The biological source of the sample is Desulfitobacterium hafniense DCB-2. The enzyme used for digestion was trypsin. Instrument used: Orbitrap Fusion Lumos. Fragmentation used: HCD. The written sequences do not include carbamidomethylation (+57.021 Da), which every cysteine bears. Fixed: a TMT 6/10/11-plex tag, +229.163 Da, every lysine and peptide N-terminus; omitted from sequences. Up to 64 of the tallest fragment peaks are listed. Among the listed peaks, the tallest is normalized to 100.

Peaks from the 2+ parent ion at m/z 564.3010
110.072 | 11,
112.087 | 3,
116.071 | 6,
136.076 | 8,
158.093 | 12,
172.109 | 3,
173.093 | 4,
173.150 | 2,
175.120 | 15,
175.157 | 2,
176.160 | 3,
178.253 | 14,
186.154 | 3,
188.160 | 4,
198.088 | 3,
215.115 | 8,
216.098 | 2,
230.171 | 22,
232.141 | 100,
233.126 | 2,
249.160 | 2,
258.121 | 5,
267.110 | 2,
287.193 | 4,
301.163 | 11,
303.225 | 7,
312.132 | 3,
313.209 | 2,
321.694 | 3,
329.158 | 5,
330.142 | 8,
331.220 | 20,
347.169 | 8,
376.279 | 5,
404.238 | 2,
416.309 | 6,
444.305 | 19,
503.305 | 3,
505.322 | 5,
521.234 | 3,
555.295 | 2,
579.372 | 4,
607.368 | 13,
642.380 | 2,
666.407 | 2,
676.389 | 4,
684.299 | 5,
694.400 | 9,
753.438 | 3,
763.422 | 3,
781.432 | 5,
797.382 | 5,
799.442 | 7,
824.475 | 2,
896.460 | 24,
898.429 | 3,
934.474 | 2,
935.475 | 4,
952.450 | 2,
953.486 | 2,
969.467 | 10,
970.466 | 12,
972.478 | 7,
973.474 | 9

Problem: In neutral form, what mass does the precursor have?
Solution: Mass (neutral) 1126.587 Da, computed as (m/z − 1.00728) × 2.

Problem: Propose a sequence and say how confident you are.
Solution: TIYSSN(deam)GR
Est. probability: 99%

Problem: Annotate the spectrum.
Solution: 232.141 (y2) | 896.460 (b6) | 230.171 (tag ion) | 331.220 (b1) | 444.305 (b2) | 175.120 (y1) | 607.368 (b3) | 158.093 (y1-NH3) | 694.400 (b4) | 215.115 (y2-NH3) | 136.076 (Imm-Y) | 347.169 (y3) | 330.142 (y3-NH3) | 303.225 (a1) | 416.309 (a2) | 684.299 (y6) | 329.158 (y3-H2O) | 781.432 (b5) | 797.382 (y7) | 935.475 (b7-H2O) | 676.389 (b4-H2O) | 579.372 (a3) | 753.438 (a5) | 112.087 (Imm-R-NH3) | 521.234 (y5) | 763.422 (b5-H2O) | 555.295 (p-H2O++) | 666.407 (a4) | 953.486 (b7)

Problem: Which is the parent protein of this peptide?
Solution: Metal dependent phosphohydrolase (Dhaf_3058, B8G020), residues 18 to 25.

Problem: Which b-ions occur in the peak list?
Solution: b1, b2, b3, b4, b5, b6 and b7.